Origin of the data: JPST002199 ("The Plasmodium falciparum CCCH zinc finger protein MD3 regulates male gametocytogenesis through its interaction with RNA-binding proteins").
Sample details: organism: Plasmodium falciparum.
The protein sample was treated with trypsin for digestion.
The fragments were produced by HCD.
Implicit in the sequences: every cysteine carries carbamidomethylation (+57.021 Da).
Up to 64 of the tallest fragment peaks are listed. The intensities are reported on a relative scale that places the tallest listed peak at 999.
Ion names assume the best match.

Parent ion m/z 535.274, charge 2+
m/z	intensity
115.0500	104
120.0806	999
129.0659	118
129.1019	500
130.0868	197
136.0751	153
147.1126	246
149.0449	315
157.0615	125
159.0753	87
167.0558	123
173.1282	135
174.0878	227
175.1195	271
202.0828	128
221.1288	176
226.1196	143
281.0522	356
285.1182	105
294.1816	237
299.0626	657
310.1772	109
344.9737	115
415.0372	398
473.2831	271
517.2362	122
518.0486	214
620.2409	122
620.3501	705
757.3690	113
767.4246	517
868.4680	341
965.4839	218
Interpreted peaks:
120.0806: imm. F
174.0878: a2
175.1195: y1
202.0828: b2
285.1182: b3-H2O
473.2831: y4
620.3501: y5
767.4246: y6
868.4680: y7
Peptide candidates:
  NSTFFNAIR	0.99
Monoisotopic mass: 1068.5352 Da; Intensity explained: 41%; Bond coverage: 5 of 8; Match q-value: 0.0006; Precursor neutral mass: 1068.533 Da